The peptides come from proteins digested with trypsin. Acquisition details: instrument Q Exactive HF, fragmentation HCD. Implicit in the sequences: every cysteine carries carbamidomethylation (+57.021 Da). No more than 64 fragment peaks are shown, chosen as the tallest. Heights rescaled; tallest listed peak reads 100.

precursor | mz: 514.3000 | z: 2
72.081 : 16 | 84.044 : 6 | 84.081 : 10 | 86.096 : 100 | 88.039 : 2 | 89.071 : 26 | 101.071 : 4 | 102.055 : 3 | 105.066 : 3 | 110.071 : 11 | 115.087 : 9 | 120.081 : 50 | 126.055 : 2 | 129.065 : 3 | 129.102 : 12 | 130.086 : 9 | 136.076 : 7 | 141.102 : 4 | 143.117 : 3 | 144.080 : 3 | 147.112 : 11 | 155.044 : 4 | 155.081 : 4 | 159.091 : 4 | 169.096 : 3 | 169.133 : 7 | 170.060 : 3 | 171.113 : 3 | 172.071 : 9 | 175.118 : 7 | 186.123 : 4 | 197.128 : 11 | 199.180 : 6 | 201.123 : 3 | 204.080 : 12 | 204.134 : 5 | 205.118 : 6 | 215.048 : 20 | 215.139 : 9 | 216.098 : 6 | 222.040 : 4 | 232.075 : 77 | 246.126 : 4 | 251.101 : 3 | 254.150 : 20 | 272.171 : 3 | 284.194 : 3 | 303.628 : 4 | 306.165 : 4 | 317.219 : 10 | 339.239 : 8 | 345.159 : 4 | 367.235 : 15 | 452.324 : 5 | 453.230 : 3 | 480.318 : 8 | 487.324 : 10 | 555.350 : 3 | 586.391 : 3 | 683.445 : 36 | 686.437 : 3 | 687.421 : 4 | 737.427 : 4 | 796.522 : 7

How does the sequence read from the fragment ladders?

Neutral mass 1026.585 Da (precursor m/z 514.3000, 2+).

In the y series, reading runs from the C-terminus and begins at water plus a proton (19.018):
y1 147.112: +128.094 = K
y2 204.134: +57.022 = G
y3 317.219: +113.085 = L/I
y5 487.324: +170.105 = a mass that would fit A + V, or G + L/I
y6 586.391: +99.067 = V
y7 683.445: +97.054 = P
y8 796.522: +113.077 = L/I
From the end of the y ladder to the whole peptide (MH+): 231.07 = a mass that would fit A + C(+57.02)

b fragments, read from the N-terminus, starting with one proton (1.007):
b2 232.075: +231.068 = a mass that would fit A + C(+57.02)
b3 345.159: +113.084 = L/I

Combined: {231.068}LPV{170.105}LGK. These steps give only the mass of each gap. Leu and Ile weigh the same, so both are written L.

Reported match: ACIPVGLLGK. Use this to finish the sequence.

The gap of 231.068 is AC[Carbamidomethyl], calculated 231.068.
The gap of 170.105 is GL, calculated 170.106.
Total: 1026.590 Da calculated, 1026.585 Da from the precursor.

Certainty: high
Ion assignments:
86.096 → immonium L/I
232.075 → b2+
683.445 → y7+
254.150 → int(PVG)
72.081 → immonium V
367.235 → int(IPVG)
204.080 → a2+
129.102 → y1-H2O+
147.112 → y1+
197.128 → int(PV)
84.081 → immonium K-NH3
317.219 → y3+
487.324 → y5+
130.086 → y1-NH3+
480.318 → int(PVGLL)
796.522 → y8+
169.133 → int(PV-CO)
204.134 → y2+
345.159 → b3+
186.123 → y2-H2O+
171.113 → int(GL)
143.117 → int(GL-CO)
586.391 → y6+